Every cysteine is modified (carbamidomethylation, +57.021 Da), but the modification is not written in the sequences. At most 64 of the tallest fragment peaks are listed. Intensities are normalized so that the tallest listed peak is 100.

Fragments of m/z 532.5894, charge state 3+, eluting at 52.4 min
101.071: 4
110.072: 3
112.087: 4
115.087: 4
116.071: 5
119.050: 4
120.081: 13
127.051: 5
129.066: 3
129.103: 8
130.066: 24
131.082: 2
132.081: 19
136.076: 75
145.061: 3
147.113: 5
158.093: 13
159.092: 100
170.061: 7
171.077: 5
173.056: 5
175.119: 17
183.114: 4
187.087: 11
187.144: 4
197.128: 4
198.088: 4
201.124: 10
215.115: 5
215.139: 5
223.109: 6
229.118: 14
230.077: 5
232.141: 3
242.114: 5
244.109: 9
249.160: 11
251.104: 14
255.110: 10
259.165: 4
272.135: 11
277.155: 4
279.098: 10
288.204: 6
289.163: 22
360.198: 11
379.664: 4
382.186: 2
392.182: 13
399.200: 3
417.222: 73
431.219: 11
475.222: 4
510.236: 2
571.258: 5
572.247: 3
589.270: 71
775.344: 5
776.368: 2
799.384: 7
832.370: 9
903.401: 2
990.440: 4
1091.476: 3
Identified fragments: y1 +R = 175.119 | y2 +G = 232.141 | y3 +G = 289.163 | y4 +A = 360.198 | y5 +G = 417.222 | y7 +GD = 589.270 | y8 +W = 775.344 | y9 +G = 832.370 | y10 +A = 903.401 | y11 +S = 990.440 | b2 +ID = 229.118 | b3 +Y = 392.182 | y1-NH3 = 158.093 | y2-NH3 = 215.115 | y3-NH3 = 272.135 | y7-H2O = 571.258 | y7-NH3 = 572.247 | y8-NH3++ = 379.664 | a2 = 201.124 | int. AG-CO = 101.071 | int. AG = 129.066 | int. GD-CO = 145.061 | int. GD = 173.056 | int. IT-CO = 187.144 | int. IT-H2O = 197.128 | int. IT = 215.139 | int. GDG = 230.077 | int. GW = 244.109 | int. YI-CO = 249.160 | int. DY-CO = 251.104 | int. YI = 277.155 | int. DY = 279.098 | Imm-R-NH3 = 112.087 | Imm-Y = 136.076 | Imm-W = 159.092
Top hit: IDYITSAGWGDGAGGR
Match probability: 0.99
Modified residues: none
Elemental formula: C69H102N20O24
Intensity explained: 75%
Bonds covered: 12 of 15
Source protein: Glutaconate CoA-transferase subunit B (HMPREF9195_01432, A0AA87TER8)
Position in protein: 162-177

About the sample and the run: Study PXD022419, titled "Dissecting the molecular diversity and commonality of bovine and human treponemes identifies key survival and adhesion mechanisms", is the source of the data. Recorded for this sample: material: cell pellet. The digesting enzyme was trypsin. Acquisition was done on Q Exactive.